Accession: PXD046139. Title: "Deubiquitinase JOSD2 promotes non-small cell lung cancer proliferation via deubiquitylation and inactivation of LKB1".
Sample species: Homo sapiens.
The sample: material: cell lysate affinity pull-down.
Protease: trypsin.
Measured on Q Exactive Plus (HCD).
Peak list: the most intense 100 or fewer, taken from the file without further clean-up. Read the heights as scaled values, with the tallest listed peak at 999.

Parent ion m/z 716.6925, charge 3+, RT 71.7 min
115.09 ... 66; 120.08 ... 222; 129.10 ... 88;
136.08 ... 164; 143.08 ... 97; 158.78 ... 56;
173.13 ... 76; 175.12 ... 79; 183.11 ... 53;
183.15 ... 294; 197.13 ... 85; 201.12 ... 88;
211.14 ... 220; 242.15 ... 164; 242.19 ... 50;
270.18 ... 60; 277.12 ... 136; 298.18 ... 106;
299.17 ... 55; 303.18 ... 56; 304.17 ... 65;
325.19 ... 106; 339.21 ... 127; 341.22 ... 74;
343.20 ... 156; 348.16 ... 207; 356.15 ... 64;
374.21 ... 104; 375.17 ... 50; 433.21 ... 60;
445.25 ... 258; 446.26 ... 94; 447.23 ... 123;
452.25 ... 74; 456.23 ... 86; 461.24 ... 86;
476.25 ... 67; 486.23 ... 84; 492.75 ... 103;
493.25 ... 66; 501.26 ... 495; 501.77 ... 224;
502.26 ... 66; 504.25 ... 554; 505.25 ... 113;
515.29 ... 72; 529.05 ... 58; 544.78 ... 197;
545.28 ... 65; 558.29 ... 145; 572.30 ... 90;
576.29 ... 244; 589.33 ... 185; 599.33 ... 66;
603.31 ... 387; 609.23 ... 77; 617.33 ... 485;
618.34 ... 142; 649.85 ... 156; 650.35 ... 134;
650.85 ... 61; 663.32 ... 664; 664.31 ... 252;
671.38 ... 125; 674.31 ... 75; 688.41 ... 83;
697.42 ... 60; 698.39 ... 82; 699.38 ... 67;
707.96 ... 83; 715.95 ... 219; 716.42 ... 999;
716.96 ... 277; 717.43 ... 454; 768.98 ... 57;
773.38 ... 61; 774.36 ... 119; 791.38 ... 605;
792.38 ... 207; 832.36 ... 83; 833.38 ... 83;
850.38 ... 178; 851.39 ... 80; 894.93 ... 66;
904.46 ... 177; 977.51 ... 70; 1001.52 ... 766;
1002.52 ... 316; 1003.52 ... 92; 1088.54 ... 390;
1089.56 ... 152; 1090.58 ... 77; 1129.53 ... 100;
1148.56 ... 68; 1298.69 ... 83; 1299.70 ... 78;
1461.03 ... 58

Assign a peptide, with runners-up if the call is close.
AAVTMGFGDPLSPLQSMAAQR (0.99)

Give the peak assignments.
mz,ion
1001.52,y9
663.32,y6
791.38,y7
501.26,y9^2+
1088.54,y10
1002.52,y9 13C
183.15,int PL-28
445.25,y4
576.29,y5
501.77,y9^2+ 13C
120.08,F immonium
211.14,int PL
792.38,y7 13C
544.78,y10^2+
850.38,b9
904.46,y8
242.15,b3
649.85,y12^2+
343.20,b4
650.35,y12^2+ 13C
339.21,int PLQ
774.36,y7-17
298.18,int PLS
325.19,b4-18
374.21,y3
492.75,y9-17^2+
1129.53,b12-18
143.08,b2
446.26,y4 13C
1003.52,y9 13C2
201.12,int VT
456.23,b5-18
832.36,b9-18
1298.69,y12
175.12,y1
1299.70,y12 13C
173.13,int VT-28
894.93,y17-17^2+
493.25,y9-17^2+ 13C
502.26,y9^2+ 13C2
115.09,a2
545.28,y10^2+ 13C
773.38,y7-18
650.85,y12^2+ 13C2
303.18,y2
183.11,int VT-18